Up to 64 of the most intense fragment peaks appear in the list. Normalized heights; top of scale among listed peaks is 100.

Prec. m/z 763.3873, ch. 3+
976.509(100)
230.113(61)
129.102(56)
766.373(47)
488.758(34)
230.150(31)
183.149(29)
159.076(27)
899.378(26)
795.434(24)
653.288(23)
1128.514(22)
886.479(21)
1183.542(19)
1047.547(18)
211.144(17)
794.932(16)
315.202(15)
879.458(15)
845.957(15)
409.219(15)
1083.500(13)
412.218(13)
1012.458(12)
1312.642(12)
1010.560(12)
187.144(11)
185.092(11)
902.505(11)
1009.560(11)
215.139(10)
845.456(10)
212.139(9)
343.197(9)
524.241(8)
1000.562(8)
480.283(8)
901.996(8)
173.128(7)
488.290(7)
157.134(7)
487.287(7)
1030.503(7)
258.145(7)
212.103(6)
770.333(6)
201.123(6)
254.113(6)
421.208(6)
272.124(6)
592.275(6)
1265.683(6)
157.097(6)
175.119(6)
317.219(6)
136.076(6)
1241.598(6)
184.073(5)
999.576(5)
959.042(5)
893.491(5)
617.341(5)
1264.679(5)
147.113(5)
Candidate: TKPPPEGYEEIAPILEDYAR - secure, 99%
Modified residues: none | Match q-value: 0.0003 | Protein match: G10 protein (A0A0F7SHT3) | Organism: Phaffia rhodozyma | Neutral mass: 2287.140 Da | Order not fixed by the main ion series: T1-K2, P3-E10, Y18-A19
Matched peaks: y1 (175.12), y3 (409.22), y4 (524.24), y5 (653.29), y6 (766.37), y7 (879.46), y8 (976.51), y8++ (488.76), y9 (1047.55), b2 (230.15), b10 (1128.51), b11 (1241.60), b12 (1312.64), y4-NH3++ (254.11), b2-H2O (212.14), PPPE internal (421.21), immonium Y (136.08)
Further peaks fit a co-eluting peptide: TGAISISPSSMTLLTPNLHQLPTAHYGLK, 4+, precursor 762.91. Ions: y1 (147.11), b2 (159.08), b3 (230.11), y3 (317.22), b4 (343.20), y4 (480.28), y5 (617.34), y8 (886.48), y11 (1264.68)

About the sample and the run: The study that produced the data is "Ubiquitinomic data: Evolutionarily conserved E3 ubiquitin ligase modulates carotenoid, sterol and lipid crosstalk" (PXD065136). The sample originates from Phaffia rhodozyma. Sample conditions: strain: CBS 6938; material: cells; time: 12 h culture; extract: K-ε-GG ubiquitin remnant peptide enrichment. The proteins had been digested by trypsin. Instrument: Q Exactive HF-X; fragmentation: HCD.